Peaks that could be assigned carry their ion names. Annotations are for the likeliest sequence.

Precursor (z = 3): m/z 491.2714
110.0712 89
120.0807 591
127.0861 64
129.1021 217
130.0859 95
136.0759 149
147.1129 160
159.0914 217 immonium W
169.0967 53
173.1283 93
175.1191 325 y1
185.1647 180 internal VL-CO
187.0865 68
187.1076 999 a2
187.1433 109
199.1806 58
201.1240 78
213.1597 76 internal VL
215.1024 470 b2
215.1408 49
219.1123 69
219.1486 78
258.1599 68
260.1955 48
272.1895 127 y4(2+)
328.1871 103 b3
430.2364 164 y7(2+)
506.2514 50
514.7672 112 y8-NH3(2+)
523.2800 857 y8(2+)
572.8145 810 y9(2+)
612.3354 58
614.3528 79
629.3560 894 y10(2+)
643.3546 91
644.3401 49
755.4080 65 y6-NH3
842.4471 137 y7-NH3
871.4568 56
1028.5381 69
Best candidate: DVLVWSNDRVIR (0.99)
Elemental formula: C65H106N20O19; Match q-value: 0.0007; Observed mass: 1470.792 Da; Residues the ladder does not order: D1-V2, S6-D8, R9-I11

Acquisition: The study covers Homo sapiens and Mus musculus. Experimental condition: strain: C57BL/6; material: cerebellum; genotype: Sacs knockout; extract: whole tissue lysate (8 M urea); method: Orbitrap Exploris 480. Proteolysis: trypsin. Spectra were acquired by HCD fragmentation.